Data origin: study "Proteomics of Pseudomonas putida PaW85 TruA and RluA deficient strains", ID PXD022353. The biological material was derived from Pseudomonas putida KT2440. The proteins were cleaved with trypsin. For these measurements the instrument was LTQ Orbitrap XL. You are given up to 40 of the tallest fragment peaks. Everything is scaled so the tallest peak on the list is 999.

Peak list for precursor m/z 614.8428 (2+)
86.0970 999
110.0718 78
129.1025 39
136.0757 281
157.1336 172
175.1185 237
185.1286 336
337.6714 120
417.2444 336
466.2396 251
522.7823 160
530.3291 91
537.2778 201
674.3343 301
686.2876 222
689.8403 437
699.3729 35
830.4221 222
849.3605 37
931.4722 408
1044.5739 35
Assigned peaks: 175.1185 -> y1 +R, 537.2778 -> y5, 674.3343 -> y6 +H, 337.6714 -> y6++, 830.4221 -> y8 +GV, 931.4722 -> y9 +T, 466.2396 -> y9++, 522.7823 -> y10++ +I, 185.1286 -> b2 +AL, 157.1336 -> a2, 86.0970 -> imm. L/I, 110.0718 -> imm. H
Peptide: ALITGVHGFTGR
Posterior probability: 99%
Alternatives: none
Modified residues: none; Elemental formula: C55H89N17O15; Monoisotopic mass: 1227.6724 Da; Error: -1.1 ppm; Explained intensity: 70%; Cleavages seen: 6 of 11; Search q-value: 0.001; Order not fixed by the main ion series: A1-L2, G5-V6, G8-G11